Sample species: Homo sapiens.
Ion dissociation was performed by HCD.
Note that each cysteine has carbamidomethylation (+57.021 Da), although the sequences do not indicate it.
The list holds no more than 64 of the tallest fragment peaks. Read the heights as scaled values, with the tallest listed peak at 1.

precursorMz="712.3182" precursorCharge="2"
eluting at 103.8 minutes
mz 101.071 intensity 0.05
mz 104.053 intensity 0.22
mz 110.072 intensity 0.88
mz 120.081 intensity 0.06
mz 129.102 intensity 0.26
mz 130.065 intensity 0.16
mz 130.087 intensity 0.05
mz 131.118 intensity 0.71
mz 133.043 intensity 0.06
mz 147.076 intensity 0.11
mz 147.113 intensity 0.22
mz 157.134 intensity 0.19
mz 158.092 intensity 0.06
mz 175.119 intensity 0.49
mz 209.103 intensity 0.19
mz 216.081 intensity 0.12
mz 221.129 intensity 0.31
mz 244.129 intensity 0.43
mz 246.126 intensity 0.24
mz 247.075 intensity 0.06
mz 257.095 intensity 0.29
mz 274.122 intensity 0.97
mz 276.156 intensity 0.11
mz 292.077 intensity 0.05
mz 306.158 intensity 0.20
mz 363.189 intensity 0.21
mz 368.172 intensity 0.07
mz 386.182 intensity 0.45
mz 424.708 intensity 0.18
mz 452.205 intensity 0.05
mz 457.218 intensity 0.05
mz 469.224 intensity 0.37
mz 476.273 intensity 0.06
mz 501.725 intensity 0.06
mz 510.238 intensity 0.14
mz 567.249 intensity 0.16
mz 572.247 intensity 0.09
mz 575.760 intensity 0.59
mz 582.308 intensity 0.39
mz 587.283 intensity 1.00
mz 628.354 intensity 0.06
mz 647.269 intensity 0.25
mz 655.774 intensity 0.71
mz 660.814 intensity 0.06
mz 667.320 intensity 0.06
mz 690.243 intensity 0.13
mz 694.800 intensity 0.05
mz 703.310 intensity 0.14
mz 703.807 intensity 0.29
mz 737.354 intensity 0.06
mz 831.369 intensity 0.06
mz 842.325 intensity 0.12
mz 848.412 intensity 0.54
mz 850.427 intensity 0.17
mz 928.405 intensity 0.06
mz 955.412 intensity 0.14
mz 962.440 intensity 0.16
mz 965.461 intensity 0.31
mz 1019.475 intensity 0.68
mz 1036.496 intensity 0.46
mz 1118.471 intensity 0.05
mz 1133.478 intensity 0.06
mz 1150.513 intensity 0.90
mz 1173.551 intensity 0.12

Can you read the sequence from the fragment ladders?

Precursor at m/z 712.3182 and 2+, hence neutral mass 1422.622 Da.

y series read C-terminus first; origin at water plus a proton (19.018):
y1 175.119: +156.101 = R
y2 306.158: +131.039 = M
y3 469.224: +163.066 = Y
y4 582.308: +113.084 = L/I
y6 848.412: +266.104 = possibly E + H
y7 962.440: +114.028 = N
y8 1019.475: +57.035 = G
y9 1150.513: +131.038 = M
Final y -> MH+: 273.12 = possibly C(+57.02) + L/I, or S + W

Here is the b series, read from the N-terminus and starting from a proton (1.007):
b2 274.122: +273.115 = possibly C(+57.02) + L/I, or S + W
b ion 842.325: +568.203 = a gap of unknown composition
b ion 955.412: +113.087 = L/I
b ion 1118.471: +163.059 = Y
Delta (MH+ - H2O - last b): 287.15 = possibly M + R

Reading, N- to C-terminus: [273.115]MGN[266.104]LYMR (unresolved stretches are given as masses). I and L are not distinguished.

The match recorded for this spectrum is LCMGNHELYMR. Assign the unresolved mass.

The gap of 273.115 is LC[Carbamidomethyl], calculated 273.115.
The gap of 266.104 is HE, calculated 266.102.
Whole peptide: calculated 1422.621 Da, measured 1422.622.

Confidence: high, 99%
Fragment assignments: y1 +R = 175.119, y2 +M = 306.158, y3 +Y = 469.224, y4 +L = 582.308, y6 +HE = 848.412, y6^2 = 424.708, y7 +N = 962.440, y8 +G = 1019.475, y8^2 = 510.238, y9 +M = 1150.513, y9^2 = 575.760, y10^2 +C = 655.774, b2 +LC = 274.122, b7 = 842.325, b8 +L = 955.412, b9 +Y = 1118.471, y1-NH3 = 158.092, y6-NH3 = 831.369, y8-NH3^2 = 501.725, y9-NH3 = 1133.478, y9-NH3^2 = 567.249, y10-NH3^2 = 647.269, a2 = 246.126, parent-H2O^2 = 703.310, parent-NH3^2 = 703.807, internal-CM = 292.077, imm M = 104.053, imm H = 110.072, imm C(cam) = 133.043